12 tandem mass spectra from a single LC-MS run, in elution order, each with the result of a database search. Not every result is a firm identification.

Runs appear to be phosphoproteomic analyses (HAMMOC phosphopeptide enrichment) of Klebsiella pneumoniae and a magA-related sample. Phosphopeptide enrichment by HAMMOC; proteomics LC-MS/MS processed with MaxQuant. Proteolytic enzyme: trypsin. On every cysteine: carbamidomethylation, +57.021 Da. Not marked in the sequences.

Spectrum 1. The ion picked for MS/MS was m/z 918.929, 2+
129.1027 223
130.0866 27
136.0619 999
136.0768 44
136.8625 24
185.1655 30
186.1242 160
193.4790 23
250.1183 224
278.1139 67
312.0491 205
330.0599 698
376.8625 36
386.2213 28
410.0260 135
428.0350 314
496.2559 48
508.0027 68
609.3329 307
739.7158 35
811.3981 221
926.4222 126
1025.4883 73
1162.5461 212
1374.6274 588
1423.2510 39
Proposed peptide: NYGKPDHVDSDISFSR
Assignment confidence: very high, 99%
Next best: none
Mods: none | Stretches of unproven order: N1-Y2, G3-K4, P5-D6, S10-D11, S13-R16
Assigned peaks:
129.1027 223 unassigned
130.0866 27 unassigned
136.0619 999 unassigned
136.0768 44 Y immonium
136.8625 24 unassigned
185.1655 30 unassigned
186.1242 160 unassigned
193.4790 23 unassigned
250.1183 224 a2
278.1139 67 b2
312.0491 205 unassigned
330.0599 698 unassigned
376.8625 36 unassigned
386.2213 28 unassigned
410.0260 135 unassigned
428.0350 314 unassigned
496.2559 48 y4
508.0027 68 unassigned
609.3329 307 y5
739.7158 35 unassigned
811.3981 221 y7
926.4222 126 y8
1025.4883 73 y9
1162.5461 212 y10
1374.6274 588 y12
1423.2510 39 unassigned

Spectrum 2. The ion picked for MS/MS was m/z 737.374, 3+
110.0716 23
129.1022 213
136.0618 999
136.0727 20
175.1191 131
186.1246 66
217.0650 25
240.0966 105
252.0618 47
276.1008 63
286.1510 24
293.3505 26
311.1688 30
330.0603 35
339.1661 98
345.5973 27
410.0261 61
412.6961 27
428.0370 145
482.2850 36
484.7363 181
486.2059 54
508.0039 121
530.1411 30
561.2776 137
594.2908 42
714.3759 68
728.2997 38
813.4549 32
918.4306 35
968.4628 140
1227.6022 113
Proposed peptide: [Gln->pyro-Glu]-QQVM[Oxidation]QIAGKPSTEVTMVHAR
Assignment confidence: high, 90%
Next best: none
Mods: cyclisation to pyroglutamate on the N-terminus and oxidation on M4 | Stretches of unproven order: Q1-Q2, Q5-K9, P10-E13, T15-M16, V17-A19
Assigned peaks:
110.0716 23 H immonium
129.1022 213 unassigned
136.0618 999 unassigned
136.0727 20 unassigned
175.1191 131 y1
186.1246 66 unassigned
217.0650 25 unassigned
240.0966 105 b2
252.0618 47 unassigned
276.1008 63 unassigned
286.1510 24 unassigned
293.3505 26 unassigned
311.1688 30 a3
330.0603 35 unassigned
339.1661 98 b3
345.5973 27 unassigned
410.0261 61 unassigned
412.6961 27 unassigned
428.0370 145 unassigned
482.2850 36 y4
484.7363 181 unassigned
486.2059 54 b4
508.0039 121 unassigned
530.1411 30 unassigned
561.2776 137 unassigned
594.2908 42 unassigned
714.3759 68 y6
728.2997 38 unassigned
813.4549 32 y7
918.4306 35 unassigned
968.4628 140 unassigned
1227.6022 113 y11

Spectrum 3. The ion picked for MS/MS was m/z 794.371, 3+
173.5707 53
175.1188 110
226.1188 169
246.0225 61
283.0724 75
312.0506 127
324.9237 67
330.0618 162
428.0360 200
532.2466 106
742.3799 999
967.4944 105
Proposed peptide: ALM[Oxidation]VHVGGDNMADSPQPLGGGGER
Assignment confidence: very low, 30%
Next best: ALMVHVGGDNM[Oxidation]ADSPQPLGGGGER, very low, 30%
Assigned peaks for the first candidate:
173.5707 53 unassigned
175.1188 110 y1
226.1188 169 int(PQ)
246.0225 61 unassigned
283.0724 75 unassigned
312.0506 127 unassigned
324.9237 67 unassigned
330.0618 162 unassigned
428.0360 200 unassigned
532.2466 106 y6
742.3799 999 y8
967.4944 105 y10

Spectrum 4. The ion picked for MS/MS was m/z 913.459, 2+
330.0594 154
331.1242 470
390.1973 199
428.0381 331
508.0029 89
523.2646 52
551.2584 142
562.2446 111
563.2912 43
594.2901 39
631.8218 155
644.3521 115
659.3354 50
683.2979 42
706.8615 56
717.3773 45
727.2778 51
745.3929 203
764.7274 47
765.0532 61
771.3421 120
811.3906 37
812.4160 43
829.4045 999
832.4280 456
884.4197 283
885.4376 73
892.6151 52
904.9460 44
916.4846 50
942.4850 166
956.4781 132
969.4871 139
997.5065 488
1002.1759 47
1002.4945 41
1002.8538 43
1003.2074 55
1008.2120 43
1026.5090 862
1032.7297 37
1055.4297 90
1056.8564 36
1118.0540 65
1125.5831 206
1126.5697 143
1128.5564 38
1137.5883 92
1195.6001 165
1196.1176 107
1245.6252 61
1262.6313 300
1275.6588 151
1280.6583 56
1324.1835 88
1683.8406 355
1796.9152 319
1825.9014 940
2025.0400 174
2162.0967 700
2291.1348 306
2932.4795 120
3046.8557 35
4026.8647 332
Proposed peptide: GLNEHGYIIPGLGDAGDK
Assignment confidence: high, 90%
Next best: none
Mods: none | Stretches of unproven order: G1-E4, G6-Y7, P10-L12, G13-D14, A15-K18
Assigned peaks:
330.0594 154 unassigned
331.1242 470 unassigned
390.1973 199 y4
428.0381 331 unassigned
508.0029 89 unassigned
523.2646 52 a5
551.2584 142 b5
562.2446 111 y6
563.2912 43 unassigned
594.2901 39 unassigned
631.8218 155 unassigned
644.3521 115 unassigned
659.3354 50 unassigned
683.2979 42 unassigned
706.8615 56 y14^2+
717.3773 45 unassigned
727.2778 51 unassigned
745.3929 203 unassigned
764.7274 47 unassigned
765.0532 61 unassigned
771.3421 120 b7
811.3906 37 y9-H2O
812.4160 43 unassigned
829.4045 999 y9
832.4280 456 unassigned
884.4197 283 b8
885.4376 73 unassigned
892.6151 52 unassigned
904.9460 44 precursor-NH3^2+
916.4846 50 unassigned
942.4850 166 y10
956.4781 132 unassigned
969.4871 139 unassigned
997.5065 488 b9
1002.1759 47 unassigned
1002.4945 41 unassigned
1002.8538 43 unassigned
1003.2074 55 unassigned
1008.2120 43 unassigned
1026.5090 862 unassigned
1032.7297 37 unassigned
1055.4297 90 unassigned
1056.8564 36 unassigned
1118.0540 65 unassigned
1125.5831 206 unassigned
1126.5697 143 unassigned
1128.5564 38 unassigned
1137.5883 92 unassigned
1195.6001 165 unassigned
1196.1176 107 unassigned
1245.6252 61 unassigned
1262.6313 300 unassigned
1275.6588 151 y13
1280.6583 56 unassigned
1324.1835 88 unassigned
1683.8406 355 unassigned
1796.9152 319 unassigned
1825.9014 940 precursor
2025.0400 174 unassigned
2162.0967 700 unassigned
2291.1348 306 unassigned
2932.4795 120 unassigned
3046.8557 35 unassigned
4026.8647 332 unassigned

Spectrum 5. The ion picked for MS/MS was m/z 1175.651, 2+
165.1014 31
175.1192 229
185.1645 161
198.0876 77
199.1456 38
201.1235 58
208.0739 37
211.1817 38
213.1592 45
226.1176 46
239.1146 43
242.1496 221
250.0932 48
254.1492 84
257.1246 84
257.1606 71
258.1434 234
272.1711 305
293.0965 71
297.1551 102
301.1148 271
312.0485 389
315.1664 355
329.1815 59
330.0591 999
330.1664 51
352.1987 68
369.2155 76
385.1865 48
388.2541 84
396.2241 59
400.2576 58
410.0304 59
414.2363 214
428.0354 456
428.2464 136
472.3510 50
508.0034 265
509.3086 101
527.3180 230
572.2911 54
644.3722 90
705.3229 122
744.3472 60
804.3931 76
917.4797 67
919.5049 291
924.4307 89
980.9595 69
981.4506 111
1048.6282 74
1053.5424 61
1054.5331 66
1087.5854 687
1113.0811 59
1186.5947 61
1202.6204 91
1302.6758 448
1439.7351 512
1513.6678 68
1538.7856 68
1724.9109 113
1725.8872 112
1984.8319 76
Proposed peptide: IVGSAVVATLHTNPAFQQQLQK
Assignment confidence: high, 90%
Next best: none
Mods: none | Stretches of unproven order: I1-V2, G3-A5, A8-L10, T12-N13, P14-A15, F16-Q17, L20-K22
Assigned peaks:
165.1014 31 unassigned
175.1192 229 unassigned
185.1645 161 a2
198.0876 77 unassigned
199.1456 38 unassigned
201.1235 58 unassigned
208.0739 37 unassigned
211.1817 38 unassigned
213.1592 45 b2
226.1176 46 unassigned
239.1146 43 unassigned
242.1496 221 unassigned
250.0932 48 unassigned
254.1492 84 unassigned
257.1246 84 unassigned
257.1606 71 y2-H2O
258.1434 234 y2-NH3
272.1711 305 unassigned
293.0965 71 unassigned
297.1551 102 unassigned
301.1148 271 unassigned
312.0485 389 unassigned
315.1664 355 int(VGSA)
329.1815 59 unassigned
330.0591 999 unassigned
330.1664 51 unassigned
352.1987 68 int(TLH)
369.2155 76 unassigned
385.1865 48 unassigned
388.2541 84 y3
396.2241 59 unassigned
400.2576 58 a5
410.0304 59 unassigned
414.2363 214 unassigned
428.0354 456 unassigned
428.2464 136 b5
472.3510 50 unassigned
508.0034 265 unassigned
509.3086 101 b6-H2O
527.3180 230 b6
572.2911 54 unassigned
644.3722 90 y5
705.3229 122 unassigned
744.3472 60 unassigned
804.3931 76 unassigned
917.4797 67 unassigned
919.5049 291 y7
924.4307 89 unassigned
980.9595 69 unassigned
981.4506 111 unassigned
1048.6282 74 unassigned
1053.5424 61 unassigned
1054.5331 66 unassigned
1087.5854 687 y9
1113.0811 59 unassigned
1186.5947 61 unassigned
1202.6204 91 unassigned
1302.6758 448 y11
1439.7351 512 y12
1513.6678 68 unassigned
1538.7856 68 unassigned
1724.9109 113 y15
1725.8872 112 unassigned
1984.8319 76 unassigned

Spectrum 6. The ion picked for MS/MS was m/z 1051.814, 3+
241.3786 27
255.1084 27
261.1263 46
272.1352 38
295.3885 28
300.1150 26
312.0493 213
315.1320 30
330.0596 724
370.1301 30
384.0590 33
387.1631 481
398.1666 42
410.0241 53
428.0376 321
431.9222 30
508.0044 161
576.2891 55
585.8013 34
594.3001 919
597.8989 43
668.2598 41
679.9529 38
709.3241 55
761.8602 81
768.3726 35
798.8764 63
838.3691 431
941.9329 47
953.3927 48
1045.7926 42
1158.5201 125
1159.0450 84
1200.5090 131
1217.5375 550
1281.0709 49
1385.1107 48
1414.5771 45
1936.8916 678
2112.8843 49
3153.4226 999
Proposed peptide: RDDASQTLNTDWVEWNRLDEDQQYR
Assignment confidence: high, 90%
Next best: none
Mods: none | Stretches of unproven order: R1-D2, A4-D11, W12-E14, W15-L18, Q22-R25
Assigned peaks:
241.3786 27 unassigned
255.1084 27 b2-NH3
261.1263 46 unassigned
272.1352 38 b2
295.3885 28 unassigned
300.1150 26 unassigned
312.0493 213 unassigned
315.1320 30 unassigned
330.0596 724 unassigned
370.1301 30 b3-NH3
384.0590 33 unassigned
387.1631 481 b3
398.1666 42 unassigned
410.0241 53 unassigned
428.0376 321 unassigned
431.9222 30 unassigned
508.0044 161 unassigned
576.2891 55 y4-H2O
585.8013 34 unassigned
594.3001 919 y4
597.8989 43 unassigned
668.2598 41 unassigned
679.9529 38 unassigned
709.3241 55 y5
761.8602 81 y11^2+
768.3726 35 unassigned
798.8764 63 unassigned
838.3691 431 y6
941.9329 47 unassigned
953.3927 48 y7
1045.7926 42 unassigned
1158.5201 125 b19^2+
1159.0450 84 unassigned
1200.5090 131 b11-NH3
1217.5375 550 b11
1281.0709 49 unassigned
1385.1107 48 unassigned
1414.5771 45 unassigned
1936.8916 678 y14
2112.8843 49 unassigned
3153.4226 999 precursor

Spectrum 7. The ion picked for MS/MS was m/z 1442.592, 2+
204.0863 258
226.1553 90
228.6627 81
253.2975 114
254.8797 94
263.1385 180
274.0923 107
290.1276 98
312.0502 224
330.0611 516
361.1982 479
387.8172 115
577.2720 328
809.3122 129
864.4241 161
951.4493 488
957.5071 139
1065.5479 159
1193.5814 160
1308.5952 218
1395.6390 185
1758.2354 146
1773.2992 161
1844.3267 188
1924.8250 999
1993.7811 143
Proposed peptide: LADNNDDDSPMDADSDELSSSISEWR
Assignment confidence: high, 90%
Next best: none
Mods: none | Stretches of unproven order: L1-S9, P10-D14, E17-L18, S20-I22, S23-E24, W25-R26
Assigned peaks:
204.0863 258 unassigned
226.1553 90 unassigned
228.6627 81 unassigned
253.2975 114 unassigned
254.8797 94 unassigned
263.1385 180 unassigned
274.0923 107 unassigned
290.1276 98 unassigned
312.0502 224 unassigned
330.0611 516 unassigned
361.1982 479 y2
387.8172 115 unassigned
577.2720 328 y4
809.3122 129 unassigned
864.4241 161 y7
951.4493 488 y8
957.5071 139 unassigned
1065.5479 159 unassigned
1193.5814 160 y10
1308.5952 218 y11
1395.6390 185 y12
1758.2354 146 unassigned
1773.2992 161 unassigned
1844.3267 188 unassigned
1924.8250 999 y17
1993.7811 143 unassigned

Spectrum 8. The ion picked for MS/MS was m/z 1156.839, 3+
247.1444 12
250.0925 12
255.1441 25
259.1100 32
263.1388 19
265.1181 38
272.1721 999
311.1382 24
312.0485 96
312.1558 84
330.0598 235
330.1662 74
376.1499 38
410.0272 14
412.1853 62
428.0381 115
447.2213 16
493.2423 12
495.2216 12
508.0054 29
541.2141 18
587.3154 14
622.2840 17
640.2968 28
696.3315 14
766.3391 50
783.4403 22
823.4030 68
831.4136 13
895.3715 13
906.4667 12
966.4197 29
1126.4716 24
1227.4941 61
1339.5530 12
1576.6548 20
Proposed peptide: VETYFVALDETGHVMNSGYQTCAEYDTDPR
Assignment confidence: low, 60%
Next best: none
Assigned peaks:
247.1444 12 int(FV)
250.0925 12 unassigned
255.1441 25 y2-NH3
259.1100 32 unassigned
263.1388 19 unassigned
265.1181 38 int(TY)
272.1721 999 y2
311.1382 24 int(YF)
312.0485 96 unassigned
312.1558 84 b3-H2O
330.0598 235 unassigned
330.1662 74 b3
376.1499 38 unassigned
410.0272 14 unassigned
412.1853 62 int(TYF)
428.0381 115 unassigned
447.2213 16 unassigned
493.2423 12 unassigned
495.2216 12 unassigned
508.0054 29 unassigned
541.2141 18 unassigned
587.3154 14 unassigned
622.2840 17 b5-H2O
640.2968 28 b5
696.3315 14 unassigned
766.3391 50 y6
783.4403 22 unassigned
823.4030 68 unassigned
831.4136 13 unassigned
895.3715 13 y7
906.4667 12 unassigned
966.4197 29 y8
1126.4716 24 unassigned
1227.4941 61 y10
1339.5530 12 unassigned
1576.6548 20 unassigned

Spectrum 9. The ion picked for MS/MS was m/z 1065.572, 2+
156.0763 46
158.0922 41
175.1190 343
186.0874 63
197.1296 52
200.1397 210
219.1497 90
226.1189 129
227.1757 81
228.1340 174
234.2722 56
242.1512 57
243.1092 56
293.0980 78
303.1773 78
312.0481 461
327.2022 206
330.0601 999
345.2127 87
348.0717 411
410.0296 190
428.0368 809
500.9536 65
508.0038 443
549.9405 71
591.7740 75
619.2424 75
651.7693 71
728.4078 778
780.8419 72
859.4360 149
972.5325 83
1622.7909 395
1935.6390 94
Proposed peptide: LAGIGVIENQYLMPLNQTR
Assignment confidence: high, 90%
Next best: none
Mods: none | Stretches of unproven order: L1-G3, I4-Y11, P14-T18
Assigned peaks:
156.0763 46 unassigned
158.0922 41 y1-NH3
175.1190 343 y1
186.0874 63 unassigned
197.1296 52 unassigned
200.1397 210 unassigned
219.1497 90 unassigned
226.1189 129 unassigned
227.1757 81 unassigned
228.1340 174 int(GIG)
234.2722 56 unassigned
242.1512 57 b3
243.1092 56 unassigned
293.0980 78 unassigned
303.1773 78 unassigned
312.0481 461 unassigned
327.2022 206 int(GIGV)
330.0601 999 unassigned
345.2127 87 unassigned
348.0717 411 unassigned
410.0296 190 unassigned
428.0368 809 unassigned
500.9536 65 unassigned
508.0038 443 unassigned
549.9405 71 unassigned
591.7740 75 unassigned
619.2424 75 unassigned
651.7693 71 unassigned
728.4078 778 y6
780.8419 72 unassigned
859.4360 149 y7
972.5325 83 y8
1622.7909 395 unassigned
1935.6390 94 unassigned

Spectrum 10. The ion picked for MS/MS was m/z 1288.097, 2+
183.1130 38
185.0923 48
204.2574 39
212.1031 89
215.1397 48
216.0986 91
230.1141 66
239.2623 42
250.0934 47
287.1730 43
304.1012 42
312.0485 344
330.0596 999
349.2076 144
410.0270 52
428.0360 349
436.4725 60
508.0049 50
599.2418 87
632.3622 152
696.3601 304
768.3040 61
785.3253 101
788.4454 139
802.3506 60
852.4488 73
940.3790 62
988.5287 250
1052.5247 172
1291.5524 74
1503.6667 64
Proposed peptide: NTQTGNWQAYDMIAEGVSM[Oxidation]ITTK
Assignment confidence: high, 90%
Next best: none
Mods: oxidation on M19 | Stretches of unproven order: N1-T2, Q3-W7, Q8-I13, A14-E15, G16-V17, S18-I20, T21-K23
Assigned peaks:
183.1130 38 unassigned
185.0923 48 unassigned
204.2574 39 unassigned
212.1031 89 unassigned
215.1397 48 unassigned
216.0986 91 b2
230.1141 66 unassigned
239.2623 42 unassigned
250.0934 47 unassigned
287.1730 43 unassigned
304.1012 42 unassigned
312.0485 344 unassigned
330.0596 999 unassigned
349.2076 144 y3
410.0270 52 unassigned
428.0360 349 unassigned
436.4725 60 unassigned
508.0049 50 unassigned
599.2418 87 b6-NH3
632.3622 152 y6-CH4SO
696.3601 304 y6
768.3040 61 unassigned
785.3253 101 b7-NH3
788.4454 139 unassigned
802.3506 60 b7
852.4488 73 y8
940.3790 62 unassigned
988.5287 250 y10-CH4SO
1052.5247 172 y10
1291.5524 74 unassigned
1503.6667 64 unassigned

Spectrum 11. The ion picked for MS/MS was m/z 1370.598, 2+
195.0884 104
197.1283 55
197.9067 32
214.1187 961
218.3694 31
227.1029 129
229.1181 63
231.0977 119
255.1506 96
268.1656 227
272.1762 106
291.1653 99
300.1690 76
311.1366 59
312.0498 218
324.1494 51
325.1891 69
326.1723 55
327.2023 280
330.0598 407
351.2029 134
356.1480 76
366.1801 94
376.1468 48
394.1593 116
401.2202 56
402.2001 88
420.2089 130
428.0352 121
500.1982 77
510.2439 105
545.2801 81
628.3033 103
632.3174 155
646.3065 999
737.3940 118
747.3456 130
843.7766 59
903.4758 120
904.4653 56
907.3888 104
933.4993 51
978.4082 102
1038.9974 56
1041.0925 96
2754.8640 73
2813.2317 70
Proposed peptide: WLTEYFQQAEGDFFACTPEEGSK
Assignment confidence: high, 90%
Next best: none
Mods: only the fixed ones | Stretches of unproven order: W1-L2, E4-F14, P18-E19, G21-K23
Assigned peaks:
195.0884 104 unassigned
197.1283 55 unassigned
197.9067 32 unassigned
214.1187 961 unassigned
218.3694 31 unassigned
227.1029 129 unassigned
229.1181 63 unassigned
231.0977 119 unassigned
255.1506 96 unassigned
268.1656 227 unassigned
272.1762 106 a2
291.1653 99 y3
300.1690 76 b2
311.1366 59 unassigned
312.0498 218 unassigned
324.1494 51 unassigned
325.1891 69 unassigned
326.1723 55 unassigned
327.2023 280 unassigned
330.0598 407 unassigned
351.2029 134 unassigned
356.1480 76 unassigned
366.1801 94 int(FFA)
376.1468 48 int(TEY-H2O)
394.1593 116 int(TEY)
401.2202 56 b3
402.2001 88 y4-H2O
420.2089 130 y4
428.0352 121 unassigned
500.1982 77 int(PEEGS)
510.2439 105 unassigned
545.2801 81 unassigned
628.3033 103 y6-H2O
632.3174 155 unassigned
646.3065 999 y6
737.3940 118 unassigned
747.3456 130 y7
843.7766 59 unassigned
903.4758 120 unassigned
904.4653 56 unassigned
907.3888 104 y8
933.4993 51 unassigned
978.4082 102 y9
1038.9974 56 unassigned
1041.0925 96 unassigned
2754.8640 73 unassigned
2813.2317 70 unassigned

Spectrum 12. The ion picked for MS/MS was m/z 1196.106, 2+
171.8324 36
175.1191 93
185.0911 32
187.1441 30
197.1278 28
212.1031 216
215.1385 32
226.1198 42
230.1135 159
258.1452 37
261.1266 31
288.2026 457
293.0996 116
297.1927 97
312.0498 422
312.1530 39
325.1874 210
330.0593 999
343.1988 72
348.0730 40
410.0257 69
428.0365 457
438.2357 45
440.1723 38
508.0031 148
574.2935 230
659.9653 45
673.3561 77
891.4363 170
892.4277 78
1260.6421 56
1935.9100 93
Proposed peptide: GATLIGSGIETMQQISMVGNDLR
Assignment confidence: high, 90%
Next best: none
Mods: none | Stretches of unproven order: G1-T3, G6-M12, Q13-I15, S16-M17, G19-D21
Assigned peaks:
171.8324 36 unassigned
175.1191 93 y1
185.0911 32 unassigned
187.1441 30 unassigned
197.1278 28 unassigned
212.1031 216 b3-H2O
215.1385 32 unassigned
226.1198 42 unassigned
230.1135 159 b3
258.1452 37 int(IGS)
261.1266 31 unassigned
288.2026 457 y2
293.0996 116 unassigned
297.1927 97 unassigned
312.0498 422 unassigned
312.1530 39 unassigned
325.1874 210 b4-H2O
330.0593 999 unassigned
343.1988 72 b4
348.0730 40 unassigned
410.0257 69 unassigned
428.0365 457 unassigned
438.2357 45 unassigned
440.1723 38 unassigned
508.0031 148 unassigned
574.2935 230 y5
659.9653 45 unassigned
673.3561 77 y6
891.4363 170 y8
892.4277 78 unassigned
1260.6421 56 y11
1935.9100 93 y18